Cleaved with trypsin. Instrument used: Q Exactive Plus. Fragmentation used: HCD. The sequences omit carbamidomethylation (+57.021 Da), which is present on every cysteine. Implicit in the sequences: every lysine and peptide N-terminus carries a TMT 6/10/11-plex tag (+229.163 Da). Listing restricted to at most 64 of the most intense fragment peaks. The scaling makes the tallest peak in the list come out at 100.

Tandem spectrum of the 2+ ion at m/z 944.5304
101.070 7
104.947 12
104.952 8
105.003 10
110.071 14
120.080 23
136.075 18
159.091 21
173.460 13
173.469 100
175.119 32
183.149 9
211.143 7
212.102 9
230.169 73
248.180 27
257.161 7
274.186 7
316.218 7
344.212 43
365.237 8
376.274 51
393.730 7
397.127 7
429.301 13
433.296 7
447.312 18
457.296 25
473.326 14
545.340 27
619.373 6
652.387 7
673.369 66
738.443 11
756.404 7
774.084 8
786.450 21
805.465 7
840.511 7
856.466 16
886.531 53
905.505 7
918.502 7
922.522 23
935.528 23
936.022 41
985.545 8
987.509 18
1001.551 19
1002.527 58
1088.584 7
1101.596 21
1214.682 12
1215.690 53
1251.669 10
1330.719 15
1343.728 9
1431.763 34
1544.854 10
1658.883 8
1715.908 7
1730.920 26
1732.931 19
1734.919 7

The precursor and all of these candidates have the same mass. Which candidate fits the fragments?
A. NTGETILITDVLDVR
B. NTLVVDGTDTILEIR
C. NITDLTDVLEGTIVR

The answer is NITDLTDVLEGTIVR, option C.

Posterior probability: 0.99
Ions assigned: 230.169 [intact tag] | 673.369 [b4] | 1002.527 [b7] | 886.531 [y8] | 1215.690 [y11] | 344.212 [b1] | 936.022 [parent-NH3++] | 1431.763 [y13] | 175.119 [y1] | 545.340 [y5] | 457.296 [b2] | 935.528 [parent-H2O++] | 786.450 [b5] | 1101.596 [b8] | 1001.551 [y9] | 1330.719 [y12] | 429.301 [a2] | 1214.682 [b9] | 1544.854 [y14] | 1343.728 [b10] | 316.218 [a1] | 274.186 [y2] | 257.161 [y2-NH3]